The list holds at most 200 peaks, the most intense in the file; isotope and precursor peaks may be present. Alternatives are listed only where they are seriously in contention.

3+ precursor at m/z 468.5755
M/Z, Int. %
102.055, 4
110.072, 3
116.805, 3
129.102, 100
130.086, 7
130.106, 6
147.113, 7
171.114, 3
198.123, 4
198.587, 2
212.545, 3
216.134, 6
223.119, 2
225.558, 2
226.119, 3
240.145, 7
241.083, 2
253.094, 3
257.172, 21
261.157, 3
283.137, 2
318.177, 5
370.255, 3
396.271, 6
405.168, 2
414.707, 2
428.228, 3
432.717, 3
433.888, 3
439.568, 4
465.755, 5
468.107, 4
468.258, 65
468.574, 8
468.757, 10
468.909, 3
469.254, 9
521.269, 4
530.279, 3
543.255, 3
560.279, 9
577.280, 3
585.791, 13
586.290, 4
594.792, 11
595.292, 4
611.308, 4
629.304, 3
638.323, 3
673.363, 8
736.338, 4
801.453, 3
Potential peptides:
#1 SKEEEKLNQGNK (0.99)
Monoisotopic mass: 1402.7052 Da | Intensity explained: 56% | Bond coverage: 10 of 11 | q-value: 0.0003 | Taxon: Mus musculus | Residues whose order the peaks leave open: N8-Q9
Fragment assignments: 102.06 Imm-E; 129.10 y1-H2O; 130.09 y1-NH3; 130.11 y1-H2O isotope; 147.11 y1; 198.12 b2-H2O; 216.13 b2; 261.16 y2; 318.18 y3; 428.23 y4-H2O; 439.57 y11(3+); 465.76 y8(2+); 468.57 p(3+); 468.91 p(3+) isotope; 521.27 y9-H2O(2+); 530.28 y9(2+); 543.26 y5-NH3; 560.28 y5; 585.79 y10-H2O(2+); 586.29 y10-H2O(2+) isotope; 594.79 y10(2+); 595.29 y10(2+) isotope; 629.30 b11(2+); 673.36 y6; 801.45 y7

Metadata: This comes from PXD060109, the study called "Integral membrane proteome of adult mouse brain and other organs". In terms of species, the sample is from Mus musculus. Sample details: genotype: wild type; material: kidney; extract: integral membrane fraction (carbonate-extracted); time: adult. The digest was prepared with trypsin.